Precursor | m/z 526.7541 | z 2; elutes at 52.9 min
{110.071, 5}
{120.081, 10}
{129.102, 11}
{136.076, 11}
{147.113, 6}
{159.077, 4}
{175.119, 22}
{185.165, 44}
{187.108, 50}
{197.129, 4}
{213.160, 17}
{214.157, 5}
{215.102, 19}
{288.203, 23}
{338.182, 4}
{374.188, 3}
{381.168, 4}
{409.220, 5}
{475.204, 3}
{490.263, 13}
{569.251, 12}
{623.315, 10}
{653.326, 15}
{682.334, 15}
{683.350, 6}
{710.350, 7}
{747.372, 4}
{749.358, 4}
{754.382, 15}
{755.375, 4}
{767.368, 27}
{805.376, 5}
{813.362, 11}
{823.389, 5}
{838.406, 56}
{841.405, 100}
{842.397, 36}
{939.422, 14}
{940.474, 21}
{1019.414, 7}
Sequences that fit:
1. DVAGSGYDLR [99%]
PTMs: none | Cleavages seen: 6 of 9 | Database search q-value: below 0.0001 | Observed mass: 1051.494 Da | Residues the ladder does not order: D1-V2, G6-D8
Annotation:
175.119	y1
288.203	y2
623.315	y5
710.350	y6
767.368	y7
838.406	y8
215.102	b2
749.358	y7-H2O
187.108	a2
136.076	imm Y
Apparently also in the isolation window: IVSTYSLDR, 2+, precursor 527.28. Ions: b2 213.160, y4 490.263, y5 653.326, y7 841.405, y8 940.474

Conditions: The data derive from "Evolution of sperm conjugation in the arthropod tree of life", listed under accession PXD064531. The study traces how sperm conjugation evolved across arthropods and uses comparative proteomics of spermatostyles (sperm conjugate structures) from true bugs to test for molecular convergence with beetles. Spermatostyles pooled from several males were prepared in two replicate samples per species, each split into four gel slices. Recorded for this sample: organism: Cuerna striata; material: spermatostyles (pooled from several males); extract: SDS-PAGE gel slice, in-gel tryptic digest; fraction: gel slice 2. Digestion protease: trypsin. Mass spectrometer used: Orbitrap Fusion Lumos.